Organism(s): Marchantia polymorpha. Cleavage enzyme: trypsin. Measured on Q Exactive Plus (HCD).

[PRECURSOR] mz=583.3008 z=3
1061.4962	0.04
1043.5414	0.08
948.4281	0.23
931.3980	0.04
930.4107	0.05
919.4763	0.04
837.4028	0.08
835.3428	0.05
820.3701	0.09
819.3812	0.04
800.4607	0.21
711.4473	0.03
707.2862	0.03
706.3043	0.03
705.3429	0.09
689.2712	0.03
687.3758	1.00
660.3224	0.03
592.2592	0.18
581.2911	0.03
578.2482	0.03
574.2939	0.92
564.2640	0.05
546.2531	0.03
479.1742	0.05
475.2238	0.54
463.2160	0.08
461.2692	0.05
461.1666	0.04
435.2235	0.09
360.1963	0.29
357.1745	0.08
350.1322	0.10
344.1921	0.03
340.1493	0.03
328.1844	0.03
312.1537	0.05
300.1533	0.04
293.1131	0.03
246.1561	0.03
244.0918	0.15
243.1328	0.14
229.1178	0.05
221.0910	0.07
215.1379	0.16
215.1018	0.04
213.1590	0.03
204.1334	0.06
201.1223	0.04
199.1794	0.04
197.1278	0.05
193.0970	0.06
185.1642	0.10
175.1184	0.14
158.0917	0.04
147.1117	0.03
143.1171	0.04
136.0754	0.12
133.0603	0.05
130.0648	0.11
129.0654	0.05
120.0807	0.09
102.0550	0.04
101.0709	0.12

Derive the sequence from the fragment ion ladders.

The precursor appears at m/z 583.3008 with charge 3+; its neutral mass is 1746.881 Da.

From a start of water plus a proton (19.018), the y ions read from the C-terminal end:
y1 175.1184: +156.1006 = R
y2 246.1561: +71.0377 = A
y3 360.1963: +114.0402 = N
y4 475.2238: +115.0275 = D
y5 574.2939: +99.0701 = V
y6 687.3758: +113.0819 = L/I
y7 800.4607: +113.0849 = L/I
y9 1043.5414: +243.0807 = maybe D + Q, or E + N; order not shown
Delta mass, final y ion to intact peptide (MH+): 704.35 = a gap of unknown composition

b series read N-terminus first; origin at a proton (1.007):
b2 243.1328: +242.1255 = maybe E + L/I, or K + N; order not shown
b3 300.1533: +57.0205 = G
b4 463.2160: +163.0627 = Y
b5 592.2592: +129.0432 = E
b6 705.3429: +113.0837 = L/I
b7 820.3701: +115.0272 = D
b8 948.4281: +128.0580 = Q

Partial sequence: (242.1255 Da)GYELDQLLVDNAR. L is written for L/I.

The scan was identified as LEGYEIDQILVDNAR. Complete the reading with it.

LE accounts for the 242.1255 gap (calc. 242.127).
The whole peptide comes to 1746.879 Da, against 1746.881 measured.

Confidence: secure, 99%
Ions assigned:
101.0709: immonium Q
102.0550: immonium E
136.0754: immonium Y
158.0917: y1-NH3
175.1184: y1
185.1642: internal-LV-CO
193.0970: internal-GY-CO
201.1223: internal-ID-CO
213.1590: internal-LV
215.1018: internal-VD
215.1379: a2
221.0910: internal-GY
229.1178: internal-ID
243.1328: b2
244.0918: internal-DQ
246.1561: y2
293.1131: internal-YE
300.1533: b3
328.1844: internal-LVD
344.1921: y6^2
350.1322: internal-EGY
357.1745: internal-IDQ
360.1963: y3
435.2235: a4
463.2160: b4
475.2238: y4
479.1742: internal-EGYE
564.2640: a5
574.2939: y5
592.2592: b5
687.3758: y6
705.3429: b6
800.4607: y7
820.3701: b7
930.4107: b8-H2O
931.3980: b8-NH3
948.4281: b8
1043.5414: y9